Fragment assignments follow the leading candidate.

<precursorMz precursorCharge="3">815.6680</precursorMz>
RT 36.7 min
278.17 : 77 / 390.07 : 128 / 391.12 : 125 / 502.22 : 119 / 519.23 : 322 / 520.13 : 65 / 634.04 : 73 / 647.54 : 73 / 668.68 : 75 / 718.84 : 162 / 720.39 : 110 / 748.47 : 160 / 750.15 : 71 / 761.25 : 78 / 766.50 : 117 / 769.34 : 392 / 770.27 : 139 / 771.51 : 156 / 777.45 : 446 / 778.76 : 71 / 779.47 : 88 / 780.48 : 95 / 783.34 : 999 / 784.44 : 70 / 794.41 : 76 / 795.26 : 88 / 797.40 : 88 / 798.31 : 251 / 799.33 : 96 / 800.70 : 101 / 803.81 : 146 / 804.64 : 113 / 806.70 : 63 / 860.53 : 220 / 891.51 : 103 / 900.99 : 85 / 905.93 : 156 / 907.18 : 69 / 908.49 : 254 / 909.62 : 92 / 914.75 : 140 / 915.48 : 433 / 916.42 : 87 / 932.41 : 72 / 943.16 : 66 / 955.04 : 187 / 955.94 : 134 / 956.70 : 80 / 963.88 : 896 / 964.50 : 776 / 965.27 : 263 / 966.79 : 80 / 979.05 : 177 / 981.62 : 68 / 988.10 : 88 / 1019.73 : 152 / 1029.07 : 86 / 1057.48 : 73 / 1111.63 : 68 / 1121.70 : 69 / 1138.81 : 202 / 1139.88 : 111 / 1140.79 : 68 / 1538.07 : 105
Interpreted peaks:
278.17 b2
390.07 y3
502.22 b4-NH3
519.23 b4
520.13 b4 isotope
668.68 y10^2
718.84 y11^2
720.39 y12-H3PO4^2
761.25 b6-H2O
769.34 y12^2
778.76 b12^2
779.47 b6
783.34 prec-H3PO4^3
908.49 b7
909.62 b7 isotope
915.48 y14^2 or b15-H3PO4^2
963.88 y15^2
964.50 b15^2
979.05 y16-H3PO4^2
1057.48 y8
Candidate: YNLQPYETTDYS(ph)NEEQSQR (85%)
Modified residues: phosphorylation on S12; Calculated monoisotopic mass: 2443.9805 Da; Explained intensity: 50%; Bond coverage: 10 of 18

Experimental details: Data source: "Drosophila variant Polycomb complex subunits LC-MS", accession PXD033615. The biological material was derived from Drosophila melanogaster. Formaldehyde-crosslinked nuclear extracts from 12-24 h embryos; tandem IgG and streptavidin affinity purification of tagged baits; on-bead trypsin digestion; C18 StageTip desalting; LC-MS/MS on Orbitrap Velos Pro, Elite or Exploris 480. The sample: material: embryo nuclear extract; time: 12 to 24 h embryos; treatment: bait Jarid2; genotype: BioTAP-tagged transgenic line; method: BioTAP-XL affinity purification. Digest: trypsin. Spectra were acquired by CID fragmentation. MS2 resolution: low (0.5 m/z tolerance).